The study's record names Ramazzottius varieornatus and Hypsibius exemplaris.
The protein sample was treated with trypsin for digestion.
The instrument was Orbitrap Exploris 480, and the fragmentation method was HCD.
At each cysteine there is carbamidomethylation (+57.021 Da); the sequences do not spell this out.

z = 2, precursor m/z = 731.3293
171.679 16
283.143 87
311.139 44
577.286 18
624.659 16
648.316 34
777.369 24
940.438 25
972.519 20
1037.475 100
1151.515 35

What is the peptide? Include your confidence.
YFNPYEATAEEK (confidence 0.99)

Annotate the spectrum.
{"283.143": "a2", "311.139": "b2", "577.286": "y5", "648.316": "y6", "777.369": "y7", "940.438": "y8", "1037.475": "y9", "1151.515": "y10"}